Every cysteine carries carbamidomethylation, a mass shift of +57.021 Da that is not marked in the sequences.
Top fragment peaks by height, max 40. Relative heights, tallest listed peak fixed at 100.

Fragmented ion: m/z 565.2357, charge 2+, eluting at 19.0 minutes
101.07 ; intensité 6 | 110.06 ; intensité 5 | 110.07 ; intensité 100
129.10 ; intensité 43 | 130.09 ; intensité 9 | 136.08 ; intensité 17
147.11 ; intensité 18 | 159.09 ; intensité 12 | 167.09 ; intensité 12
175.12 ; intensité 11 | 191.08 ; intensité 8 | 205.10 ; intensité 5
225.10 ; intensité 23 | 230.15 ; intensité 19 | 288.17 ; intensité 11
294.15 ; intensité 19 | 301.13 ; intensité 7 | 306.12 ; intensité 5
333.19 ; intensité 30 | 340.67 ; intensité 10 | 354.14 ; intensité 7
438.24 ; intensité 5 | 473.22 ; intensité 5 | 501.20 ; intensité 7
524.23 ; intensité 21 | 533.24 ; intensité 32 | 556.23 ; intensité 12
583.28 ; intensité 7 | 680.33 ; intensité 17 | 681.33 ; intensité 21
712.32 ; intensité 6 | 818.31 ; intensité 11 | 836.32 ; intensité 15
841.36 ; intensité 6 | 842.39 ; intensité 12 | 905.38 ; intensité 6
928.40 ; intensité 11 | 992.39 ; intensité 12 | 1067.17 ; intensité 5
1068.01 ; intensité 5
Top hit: HSEFYGDM(+15.99)K (99%)
Modified residues: oxidation on M8
Precursor error: +2.0 ppm
Backbone bonds with an ion: 6 of 8
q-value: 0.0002
Protein: TLDc domain-containing protein (Mp_1g25880, A0AAF6AUB4)
Order not fixed by the main ion series: Y5-D7
Annotation: 110.07 -> imm. H, 129.10 -> y(1)-H2O+, 130.09 -> y(1)-NH3+, 136.08 -> imm. Y, 147.11 -> y(1)+, 225.10 -> b(2)+, 230.15 -> y(2)-CH4SO+, 294.15 -> y(2)+, 354.14 -> b(3)+, 473.22 -> a(4)+, 501.20 -> b(4)+, 533.24 -> precursor-CH4SO++, 556.23 -> precursor-H2O++, 712.32 -> y(6)-CH4SO+, 818.31 -> b(7)-H2O+, 836.32 -> b(7)+, 905.38 -> y(7)+, 928.40 -> y(8)-CH4SO+, 992.39 -> y(8)+

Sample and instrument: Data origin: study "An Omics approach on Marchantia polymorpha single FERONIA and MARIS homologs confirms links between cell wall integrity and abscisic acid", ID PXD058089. The sample was sourced from Marchantia polymorpha. Recorded for this sample: run type: fraction series; material: thallus with rhizoids; pooled conditions: Tak-1, Tak-2, Mpfer-1, Mpmri-1; extract: strong cation exchange fractionation; fraction: SCX fraction 8. Peptides were generated by digestion with trypsin. Note that the data were acquired on Q Exactive Plus with HCD fragmentation.